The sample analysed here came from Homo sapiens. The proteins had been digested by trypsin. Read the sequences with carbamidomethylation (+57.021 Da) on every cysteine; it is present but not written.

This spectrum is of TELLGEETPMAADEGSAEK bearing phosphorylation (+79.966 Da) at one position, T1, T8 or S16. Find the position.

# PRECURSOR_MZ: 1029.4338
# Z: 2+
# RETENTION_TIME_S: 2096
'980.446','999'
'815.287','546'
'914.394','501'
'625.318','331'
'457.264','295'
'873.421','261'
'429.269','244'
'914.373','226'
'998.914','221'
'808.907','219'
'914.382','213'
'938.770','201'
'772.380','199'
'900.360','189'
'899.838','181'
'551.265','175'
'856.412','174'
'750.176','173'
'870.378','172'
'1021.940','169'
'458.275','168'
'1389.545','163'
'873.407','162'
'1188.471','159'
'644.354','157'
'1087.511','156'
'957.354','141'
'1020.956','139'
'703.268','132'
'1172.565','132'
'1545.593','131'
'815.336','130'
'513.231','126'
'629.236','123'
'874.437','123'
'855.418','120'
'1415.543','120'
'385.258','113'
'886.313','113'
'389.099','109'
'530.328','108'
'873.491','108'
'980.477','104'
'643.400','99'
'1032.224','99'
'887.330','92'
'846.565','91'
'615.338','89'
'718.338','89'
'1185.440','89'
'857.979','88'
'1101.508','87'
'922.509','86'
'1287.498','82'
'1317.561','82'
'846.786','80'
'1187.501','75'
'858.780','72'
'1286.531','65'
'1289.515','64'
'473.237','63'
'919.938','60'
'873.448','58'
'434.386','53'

Ion evidence (y7 at 815.287, b8 at 873.421 and y9 at 957.354) fits S16, not T8. There is a fit between b4 at 457.264, y7 at 815.287 and y17^2+ at 914.394 and S16, and none between b4 at 457.264, y7 at 815.287 and y17^2+ at 914.394 and T1. site: S16 | peptide: TELLGEETPMAADEGS(ph)AEK.

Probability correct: 99%
Ions assigned: 429.269 [a4]; 457.264 [b4]; 473.237 [y5-H3PO4]; 625.318 [b6-H2O]; 772.380 [b7]; 815.287 [y7]; 855.418 [b8-H2O]; 873.421 [b8]; 886.313 [y8]; 914.394 [y17^2+]; 957.354 [y9]; 980.446 [precursor-H3PO4^2+]; 1101.508 [b10]; 1172.565 [b11]; 1185.440 [y11]; 1317.561 [y13-H3PO4]; 1415.543 [y13]